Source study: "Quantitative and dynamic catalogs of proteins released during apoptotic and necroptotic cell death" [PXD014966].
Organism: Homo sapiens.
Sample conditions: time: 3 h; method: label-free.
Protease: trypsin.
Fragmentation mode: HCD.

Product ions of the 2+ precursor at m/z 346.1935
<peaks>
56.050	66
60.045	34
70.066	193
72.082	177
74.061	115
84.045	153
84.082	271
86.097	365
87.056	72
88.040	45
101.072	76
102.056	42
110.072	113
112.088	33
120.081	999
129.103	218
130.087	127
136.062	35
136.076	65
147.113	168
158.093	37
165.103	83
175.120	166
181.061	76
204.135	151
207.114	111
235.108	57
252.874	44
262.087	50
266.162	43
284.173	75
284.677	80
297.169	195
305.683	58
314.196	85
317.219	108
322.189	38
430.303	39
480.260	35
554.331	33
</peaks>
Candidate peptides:
- M(ox)LGGLGK (prob. 95%)
Modified residues: oxidation on M1
Calculated mass: 690.3734 Da
Cleavages seen: 3 of 6
From protein: Protein FAM25A (FAM25A, B3EWG3)
Residues: 1-7
Protein's organism: Homo sapiens
Assigned peaks: 84.082 (Imm-K-NH3), 86.097 (Imm-L/I), 129.103 (y1-H2O+), 130.087 (y1-NH3+), 147.113 (y1+), 204.135 (y2+), 314.196 (prec-CH4SO++), 317.219 (y3+)